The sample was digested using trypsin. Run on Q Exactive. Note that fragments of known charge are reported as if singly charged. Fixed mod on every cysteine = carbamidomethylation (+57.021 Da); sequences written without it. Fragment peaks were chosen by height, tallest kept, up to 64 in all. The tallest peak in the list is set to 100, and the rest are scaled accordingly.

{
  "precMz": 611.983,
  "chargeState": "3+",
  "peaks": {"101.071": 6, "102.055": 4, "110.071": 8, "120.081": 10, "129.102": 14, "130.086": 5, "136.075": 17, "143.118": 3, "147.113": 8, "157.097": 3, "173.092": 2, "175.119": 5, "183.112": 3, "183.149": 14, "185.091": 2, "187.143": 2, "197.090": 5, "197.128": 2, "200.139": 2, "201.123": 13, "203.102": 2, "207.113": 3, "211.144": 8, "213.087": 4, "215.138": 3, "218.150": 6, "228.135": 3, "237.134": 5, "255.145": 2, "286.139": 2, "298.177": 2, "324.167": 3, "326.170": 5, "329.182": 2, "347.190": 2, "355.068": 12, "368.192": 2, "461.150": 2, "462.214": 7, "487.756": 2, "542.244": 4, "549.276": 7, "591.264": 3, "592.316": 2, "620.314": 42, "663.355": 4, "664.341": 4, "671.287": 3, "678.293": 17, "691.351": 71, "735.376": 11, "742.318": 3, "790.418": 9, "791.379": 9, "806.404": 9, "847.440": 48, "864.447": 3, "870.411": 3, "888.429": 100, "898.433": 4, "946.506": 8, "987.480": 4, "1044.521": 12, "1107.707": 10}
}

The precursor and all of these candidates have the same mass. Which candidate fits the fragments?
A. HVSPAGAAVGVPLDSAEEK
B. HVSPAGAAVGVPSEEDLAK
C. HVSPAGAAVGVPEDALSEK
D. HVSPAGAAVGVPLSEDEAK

D, i.e. HVSPAGAAVGVPLSEDEAK.

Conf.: firm
Ions assigned:
imm(E): 102.055
imm(H): 110.071
y1-H2O: 129.102
y1-NH3: 130.086
y1: 147.113
int. VG: 157.097
int. PL-CO: 183.149
int. SP: 185.091
int. VP: 197.128
y2-H2O: 200.139
y2-NH3: 201.123
int. PL: 211.144
y2: 218.150
int. AVG: 228.135
b2: 237.134
int. PLS: 298.177
b3: 324.167
y3-H2O: 329.182
y3: 347.190
int. PAGAA: 368.192
int. SEDE: 461.150
y4: 462.214
int. PLSED: 542.244
b6: 549.276
y5: 591.264
a7: 592.316
b7: 620.314
a8: 663.355
int. PLSEDE: 671.287
y6: 678.293
b8: 691.351
b16-H2O 2+: 735.376
b9: 790.418
y7: 791.379
b10: 847.440
y8-H2O: 870.411
y8: 888.429
b11: 946.506
y10: 1044.521